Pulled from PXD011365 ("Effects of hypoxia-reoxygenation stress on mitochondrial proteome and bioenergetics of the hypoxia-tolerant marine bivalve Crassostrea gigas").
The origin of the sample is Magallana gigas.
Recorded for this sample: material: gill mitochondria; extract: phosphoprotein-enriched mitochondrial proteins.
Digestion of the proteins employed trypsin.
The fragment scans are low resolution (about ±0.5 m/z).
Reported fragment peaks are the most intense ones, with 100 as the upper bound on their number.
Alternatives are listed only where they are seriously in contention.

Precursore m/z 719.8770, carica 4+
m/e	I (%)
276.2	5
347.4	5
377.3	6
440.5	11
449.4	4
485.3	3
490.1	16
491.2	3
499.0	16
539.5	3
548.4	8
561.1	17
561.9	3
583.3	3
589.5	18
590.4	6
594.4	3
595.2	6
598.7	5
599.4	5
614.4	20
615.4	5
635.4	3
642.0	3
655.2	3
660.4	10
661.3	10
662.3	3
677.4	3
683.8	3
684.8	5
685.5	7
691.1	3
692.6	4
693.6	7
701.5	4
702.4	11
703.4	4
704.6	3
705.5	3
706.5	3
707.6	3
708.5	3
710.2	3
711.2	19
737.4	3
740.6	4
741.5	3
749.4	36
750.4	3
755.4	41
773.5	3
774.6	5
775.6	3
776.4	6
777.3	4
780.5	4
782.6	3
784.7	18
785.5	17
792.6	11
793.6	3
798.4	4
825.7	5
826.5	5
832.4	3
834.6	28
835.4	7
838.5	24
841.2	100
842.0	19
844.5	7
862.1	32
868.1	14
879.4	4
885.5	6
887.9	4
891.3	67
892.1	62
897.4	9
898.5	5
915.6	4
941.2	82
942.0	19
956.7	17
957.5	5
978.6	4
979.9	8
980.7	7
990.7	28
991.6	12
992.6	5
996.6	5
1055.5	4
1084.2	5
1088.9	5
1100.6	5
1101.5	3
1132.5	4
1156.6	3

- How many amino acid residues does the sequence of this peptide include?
  Residues: 27.

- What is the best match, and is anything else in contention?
  #1 FQAPAVPSVVVTPGAEYTDIELTGMRK [99%]

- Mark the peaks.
  276.2,b2
499.0,b10++
561.1,y15+++
614.4,b6
615.4,b6 iso1
702.4,b15-H2O++
711.2,b7 or b15++
755.4,y21+++
792.6,y14++
798.4,b8
834.6,y7
841.2,y15++
868.1,y25+++
891.3,y16++
897.4,b9
898.5,b9 iso1
941.2,y17++
956.7,b19-H2O++
990.7,y18++
996.6,b10